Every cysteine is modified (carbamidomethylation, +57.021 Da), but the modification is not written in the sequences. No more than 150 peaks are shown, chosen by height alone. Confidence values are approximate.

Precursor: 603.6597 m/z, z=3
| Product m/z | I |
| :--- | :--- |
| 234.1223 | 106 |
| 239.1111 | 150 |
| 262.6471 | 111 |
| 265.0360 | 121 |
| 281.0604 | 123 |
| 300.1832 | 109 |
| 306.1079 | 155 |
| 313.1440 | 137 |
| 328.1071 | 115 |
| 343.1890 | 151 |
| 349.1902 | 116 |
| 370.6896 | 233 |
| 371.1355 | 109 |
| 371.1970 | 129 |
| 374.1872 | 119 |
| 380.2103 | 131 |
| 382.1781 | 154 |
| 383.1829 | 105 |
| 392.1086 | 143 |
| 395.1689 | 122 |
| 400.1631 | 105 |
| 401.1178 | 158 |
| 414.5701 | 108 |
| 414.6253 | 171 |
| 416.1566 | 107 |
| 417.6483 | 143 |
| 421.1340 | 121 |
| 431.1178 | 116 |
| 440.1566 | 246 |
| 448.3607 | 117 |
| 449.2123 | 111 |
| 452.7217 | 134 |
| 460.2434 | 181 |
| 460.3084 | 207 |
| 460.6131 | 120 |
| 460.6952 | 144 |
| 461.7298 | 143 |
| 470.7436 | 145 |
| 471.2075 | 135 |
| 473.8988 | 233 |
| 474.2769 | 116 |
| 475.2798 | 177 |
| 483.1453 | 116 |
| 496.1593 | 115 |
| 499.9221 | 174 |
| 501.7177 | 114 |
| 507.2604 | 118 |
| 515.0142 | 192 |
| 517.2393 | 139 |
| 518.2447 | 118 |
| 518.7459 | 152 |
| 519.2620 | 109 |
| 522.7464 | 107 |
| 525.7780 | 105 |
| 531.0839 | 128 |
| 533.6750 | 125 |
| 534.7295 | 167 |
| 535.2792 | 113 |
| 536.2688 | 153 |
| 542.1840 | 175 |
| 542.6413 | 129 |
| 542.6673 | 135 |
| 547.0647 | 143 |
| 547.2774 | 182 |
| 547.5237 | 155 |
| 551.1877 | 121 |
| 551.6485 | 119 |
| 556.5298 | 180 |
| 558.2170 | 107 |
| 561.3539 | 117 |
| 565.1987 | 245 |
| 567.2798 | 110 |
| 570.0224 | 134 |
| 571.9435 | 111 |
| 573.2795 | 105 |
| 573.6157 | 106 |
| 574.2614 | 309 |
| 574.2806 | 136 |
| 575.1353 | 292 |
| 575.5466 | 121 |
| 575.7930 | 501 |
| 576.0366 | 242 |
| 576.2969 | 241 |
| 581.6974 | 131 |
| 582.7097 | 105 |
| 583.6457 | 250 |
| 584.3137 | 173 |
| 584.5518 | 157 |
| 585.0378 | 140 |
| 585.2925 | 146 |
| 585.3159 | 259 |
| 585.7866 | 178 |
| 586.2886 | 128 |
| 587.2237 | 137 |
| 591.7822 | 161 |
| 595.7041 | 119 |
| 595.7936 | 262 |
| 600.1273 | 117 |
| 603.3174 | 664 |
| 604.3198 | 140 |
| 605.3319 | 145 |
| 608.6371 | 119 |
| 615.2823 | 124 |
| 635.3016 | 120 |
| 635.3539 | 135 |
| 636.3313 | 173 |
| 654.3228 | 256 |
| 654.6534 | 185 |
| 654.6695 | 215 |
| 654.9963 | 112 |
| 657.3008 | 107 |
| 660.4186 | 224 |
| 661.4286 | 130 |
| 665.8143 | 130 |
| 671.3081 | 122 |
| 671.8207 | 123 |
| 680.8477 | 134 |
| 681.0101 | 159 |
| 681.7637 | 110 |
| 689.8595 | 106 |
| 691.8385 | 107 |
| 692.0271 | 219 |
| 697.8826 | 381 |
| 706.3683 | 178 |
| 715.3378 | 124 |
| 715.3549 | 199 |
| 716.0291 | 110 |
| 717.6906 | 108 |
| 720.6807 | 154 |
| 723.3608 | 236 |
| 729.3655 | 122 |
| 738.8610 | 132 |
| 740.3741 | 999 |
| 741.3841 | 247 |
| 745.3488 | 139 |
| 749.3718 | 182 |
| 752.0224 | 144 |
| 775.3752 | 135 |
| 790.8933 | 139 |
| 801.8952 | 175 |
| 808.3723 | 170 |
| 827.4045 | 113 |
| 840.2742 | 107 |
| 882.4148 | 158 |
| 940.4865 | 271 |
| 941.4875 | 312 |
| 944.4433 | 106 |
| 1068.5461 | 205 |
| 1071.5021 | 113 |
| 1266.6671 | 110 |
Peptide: HQIQQASENIVTSILK
Certainty: very likely, 90%
Modifications: none | Share of listed intensity explained: 6% | Precursor neutral mass: 1807.957 Da | Stretches of unproven order: H1-Q4, Q5-A6, S7-E8, S13-K16
Labelled peaks: 660.4186 is y6; 460.3084 is y4; 706.3683 is b6; 518.7459 is b9++; 461.7298 is b8++; 775.3752 is b7-H2O; 452.7217 is b8-H2O++; 507.2604 is b4; 561.3539 is y5

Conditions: Experimental condition: organism: Macaca fascicularis; material: sperm. Proteolytic enzyme: trypsin. The spectra were recorded on timsTOF Pro.